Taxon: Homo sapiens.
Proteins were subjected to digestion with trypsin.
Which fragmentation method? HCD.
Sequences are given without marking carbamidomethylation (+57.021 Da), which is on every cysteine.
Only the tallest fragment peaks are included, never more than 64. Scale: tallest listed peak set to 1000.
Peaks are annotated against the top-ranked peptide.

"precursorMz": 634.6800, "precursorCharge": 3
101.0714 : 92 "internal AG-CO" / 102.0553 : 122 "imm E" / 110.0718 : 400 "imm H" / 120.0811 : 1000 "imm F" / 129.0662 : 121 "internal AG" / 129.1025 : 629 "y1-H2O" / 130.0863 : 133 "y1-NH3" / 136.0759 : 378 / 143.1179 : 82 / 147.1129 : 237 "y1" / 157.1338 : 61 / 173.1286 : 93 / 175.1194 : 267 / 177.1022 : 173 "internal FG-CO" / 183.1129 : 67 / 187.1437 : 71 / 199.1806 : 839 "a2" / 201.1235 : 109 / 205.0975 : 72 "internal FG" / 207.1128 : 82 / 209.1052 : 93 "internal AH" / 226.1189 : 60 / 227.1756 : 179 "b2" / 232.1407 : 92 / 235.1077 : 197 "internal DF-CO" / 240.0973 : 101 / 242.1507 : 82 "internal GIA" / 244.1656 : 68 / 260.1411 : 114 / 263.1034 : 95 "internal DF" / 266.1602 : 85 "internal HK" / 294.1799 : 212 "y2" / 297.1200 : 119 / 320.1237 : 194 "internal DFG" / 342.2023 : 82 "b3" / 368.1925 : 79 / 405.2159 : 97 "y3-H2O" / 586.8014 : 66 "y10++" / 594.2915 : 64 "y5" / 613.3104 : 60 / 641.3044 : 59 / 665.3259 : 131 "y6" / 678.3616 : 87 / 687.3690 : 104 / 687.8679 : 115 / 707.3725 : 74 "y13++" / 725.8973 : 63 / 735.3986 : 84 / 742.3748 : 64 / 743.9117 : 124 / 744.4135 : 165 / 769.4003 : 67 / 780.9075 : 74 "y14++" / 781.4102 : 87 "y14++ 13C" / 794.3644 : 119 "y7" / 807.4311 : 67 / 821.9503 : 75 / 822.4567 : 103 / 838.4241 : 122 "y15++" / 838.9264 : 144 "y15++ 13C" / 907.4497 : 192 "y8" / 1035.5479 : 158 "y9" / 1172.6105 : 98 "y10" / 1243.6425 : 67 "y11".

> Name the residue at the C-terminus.
It is lysine (K).

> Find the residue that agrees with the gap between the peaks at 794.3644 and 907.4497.
The interval measures 113.0853 and matches leucine or isoleucine (L/I), residue mass 113.0841.

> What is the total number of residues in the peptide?
The peptide has 17 residues.

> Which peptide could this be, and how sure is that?
LIDFGIAHKIEAGNEFK
Reliability: 90%

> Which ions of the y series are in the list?
y1, y2, y5, y6, y7, y8, y9, y10, y11, y13, y14 and y15.